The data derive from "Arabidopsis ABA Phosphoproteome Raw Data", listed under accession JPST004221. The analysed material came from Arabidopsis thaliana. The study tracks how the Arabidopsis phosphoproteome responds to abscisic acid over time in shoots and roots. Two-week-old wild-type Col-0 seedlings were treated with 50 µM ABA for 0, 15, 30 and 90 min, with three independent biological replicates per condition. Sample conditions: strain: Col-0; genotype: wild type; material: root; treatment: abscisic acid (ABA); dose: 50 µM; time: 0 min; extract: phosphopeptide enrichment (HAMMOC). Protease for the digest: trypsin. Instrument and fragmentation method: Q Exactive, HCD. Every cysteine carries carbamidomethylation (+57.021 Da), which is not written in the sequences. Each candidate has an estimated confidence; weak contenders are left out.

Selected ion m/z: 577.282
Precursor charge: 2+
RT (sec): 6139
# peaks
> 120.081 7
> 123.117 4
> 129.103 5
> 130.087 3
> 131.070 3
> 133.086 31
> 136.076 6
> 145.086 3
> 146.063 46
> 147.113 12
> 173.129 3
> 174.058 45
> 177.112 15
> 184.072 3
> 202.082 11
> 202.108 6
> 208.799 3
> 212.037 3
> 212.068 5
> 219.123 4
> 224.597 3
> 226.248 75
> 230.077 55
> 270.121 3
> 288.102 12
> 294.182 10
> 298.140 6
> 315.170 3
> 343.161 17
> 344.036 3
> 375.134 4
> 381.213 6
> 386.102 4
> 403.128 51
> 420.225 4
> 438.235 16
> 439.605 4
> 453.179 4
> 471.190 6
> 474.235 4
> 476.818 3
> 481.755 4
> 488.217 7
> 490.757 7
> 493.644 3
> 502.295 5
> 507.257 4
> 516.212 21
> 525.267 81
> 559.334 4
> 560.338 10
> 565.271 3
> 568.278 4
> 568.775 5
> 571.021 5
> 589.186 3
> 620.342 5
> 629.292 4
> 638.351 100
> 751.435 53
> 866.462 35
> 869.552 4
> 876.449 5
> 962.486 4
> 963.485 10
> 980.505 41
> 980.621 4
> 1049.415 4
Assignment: (+42.01)-MNDLLSGSFK (99%)
Bond coverage: 9 of 9
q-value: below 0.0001
Observed mass: 1152.549 Da
Explained peaks:
147.113	y1
294.182	y2
381.213	y3
438.235	y4
525.267	y5
638.351	y6
751.435	y7
866.462	y8
980.505	y9
490.757	y9++
174.058	b1
288.102	b2
403.128	b3
516.212	b4
629.292	b5
129.103	y1-H2O
130.087	y1-NH3
420.225	y4-H2O
507.257	y5-H2O
620.342	y6-H2O
962.486	y9-H2O
963.485	y9-NH3
481.755	y9-H2O++
386.102	b3-NH3
146.063	a1
375.134	a3
488.217	a4
568.278	precursor-H2O++
202.082	int. ND-CO
230.077	int. ND
343.161	int. NDL
120.081	imm F
568.775	precursor-H2O++ iso1